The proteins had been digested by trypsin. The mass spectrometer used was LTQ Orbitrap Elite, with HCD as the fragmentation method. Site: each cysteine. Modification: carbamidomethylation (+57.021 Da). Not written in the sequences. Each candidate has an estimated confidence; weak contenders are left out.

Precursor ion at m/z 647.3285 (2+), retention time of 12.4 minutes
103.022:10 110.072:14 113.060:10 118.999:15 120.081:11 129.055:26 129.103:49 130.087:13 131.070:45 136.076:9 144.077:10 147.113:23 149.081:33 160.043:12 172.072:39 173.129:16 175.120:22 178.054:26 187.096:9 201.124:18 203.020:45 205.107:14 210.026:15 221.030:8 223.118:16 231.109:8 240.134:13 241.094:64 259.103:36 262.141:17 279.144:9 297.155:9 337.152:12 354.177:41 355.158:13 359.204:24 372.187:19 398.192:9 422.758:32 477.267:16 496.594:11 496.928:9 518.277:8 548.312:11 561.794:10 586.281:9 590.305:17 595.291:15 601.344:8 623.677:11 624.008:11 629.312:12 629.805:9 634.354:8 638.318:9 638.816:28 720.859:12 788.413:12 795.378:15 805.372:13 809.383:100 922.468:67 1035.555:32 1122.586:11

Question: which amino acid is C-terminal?
K (lysine).

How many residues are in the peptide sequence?
Its length is 12 residues.

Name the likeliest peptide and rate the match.
NGSLICTASKDK 99%

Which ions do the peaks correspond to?
129.103	y1-H2O
130.087	y1-NH3
144.077	a2
147.113	y1
172.072	b2
173.129	internal-SL-CO
201.124	internal-SL
231.109	a3
241.094	b3-H2O
259.103	b3
262.141	y2
354.177	b4-H2O
355.158	b4-NH3
372.187	b4
477.267	y4
518.277	y9++
548.312	y5
561.794	y10++
590.305	y11++
638.318	p-H2O++
638.816	p-NH3++
809.383	y7
922.468	y8
1035.555	y9
1122.586	y10

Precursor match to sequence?
The m/z calculates to 647.3270, so the error is +2.3 ppm.

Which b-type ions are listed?
b2, b3 and b4.

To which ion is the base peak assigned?
You are looking at y7 at m/z 809.383, which corresponds to the last 7 residues (CTASKDK), charge 1+.